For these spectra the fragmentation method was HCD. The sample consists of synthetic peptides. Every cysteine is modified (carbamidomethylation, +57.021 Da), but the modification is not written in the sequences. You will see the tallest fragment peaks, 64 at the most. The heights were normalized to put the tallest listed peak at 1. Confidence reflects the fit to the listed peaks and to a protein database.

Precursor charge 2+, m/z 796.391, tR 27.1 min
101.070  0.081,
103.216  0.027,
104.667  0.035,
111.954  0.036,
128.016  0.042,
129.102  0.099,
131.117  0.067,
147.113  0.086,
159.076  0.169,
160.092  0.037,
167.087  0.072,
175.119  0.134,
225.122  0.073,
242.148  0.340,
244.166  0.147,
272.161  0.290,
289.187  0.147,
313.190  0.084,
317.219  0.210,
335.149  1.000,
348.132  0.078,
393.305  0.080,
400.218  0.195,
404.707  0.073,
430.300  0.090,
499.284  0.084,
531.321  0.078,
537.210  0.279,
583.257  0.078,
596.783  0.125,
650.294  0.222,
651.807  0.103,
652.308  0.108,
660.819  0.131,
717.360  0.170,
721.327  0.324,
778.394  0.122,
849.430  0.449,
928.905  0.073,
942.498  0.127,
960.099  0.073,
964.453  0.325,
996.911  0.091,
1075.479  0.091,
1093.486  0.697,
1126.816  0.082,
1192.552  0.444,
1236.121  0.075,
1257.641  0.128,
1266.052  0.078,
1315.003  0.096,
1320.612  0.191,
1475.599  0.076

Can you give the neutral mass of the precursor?
By the relation M = (m/z − 1.00728) × 2, M is 1590.767 Da.

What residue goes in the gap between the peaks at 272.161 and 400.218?
A residue mass of 128.059, that of glutamine (Q), matches the observed gap of 128.057.

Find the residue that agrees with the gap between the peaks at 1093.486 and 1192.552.
The interval measures 99.066 and matches valine (V), residue mass 99.068.

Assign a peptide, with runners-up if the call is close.
SALQVEDKAISDCR
Certainty: secure
Other possibilities: n/a

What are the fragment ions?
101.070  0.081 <Q immonium>,
103.216  0.027 <?>,
104.667  0.035 <?>,
111.954  0.036 <?>,
128.016  0.042 <?>,
129.102  0.099 <?>,
131.117  0.067 <?>,
147.113  0.086 <?>,
159.076  0.169 <b(2)>,
160.092  0.037 <?>,
167.087  0.072 <?>,
175.119  0.134 <y(1)>,
225.122  0.073 <?>,
242.148  0.340 <int. LQ>,
244.166  0.147 <a(3)>,
272.161  0.290 <b(3)>,
289.187  0.147 <?>,
313.190  0.084 <int. ALQ>,
317.219  0.210 <?>,
335.149  1.000 <y(2)>,
348.132  0.078 <?>,
393.305  0.080 <?>,
400.218  0.195 <b(4)>,
404.707  0.073 <?>,
430.300  0.090 <?>,
499.284  0.084 <b(5)>,
531.321  0.078 <?>,
537.210  0.279 <y(4)>,
583.257  0.078 <?>,
596.783  0.125 <y(10)++>,
650.294  0.222 <y(5)>,
651.807  0.103 <y(11)-H2O++>,
652.308  0.108 <y(11)-NH3++>,
660.819  0.131 <y(11)++>,
717.360  0.170 <y(12)++>,
721.327  0.324 <y(6)>,
778.394  0.122 <?>,
849.430  0.449 <y(7)>,
928.905  0.073 <?>,
942.498  0.127 <b(9)>,
960.099  0.073 <?>,
964.453  0.325 <y(8)>,
996.911  0.091 <?>,
1075.479  0.091 <y(9)-H2O>,
1093.486  0.697 <y(9)>,
1126.816  0.082 <?>,
1192.552  0.444 <y(10)>,
1236.121  0.075 <?>,
1257.641  0.128 <b(12)>,
1266.052  0.078 <?>,
1315.003  0.096 <?>,
1320.612  0.191 <y(11)>,
1475.599  0.076 <?>

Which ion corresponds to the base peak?
m/z 335.149 is identified as y(2), representing the last 2 residues (CR), charge 1+.

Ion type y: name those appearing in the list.
y1, y2, y4, y5, y6, y7, y8, y9, y10, y11 and y12.

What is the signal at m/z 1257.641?
The identity of the m/z 1257.641 peak is b(12): the first 12 residues (SALQVEDKAISD), charge 1+.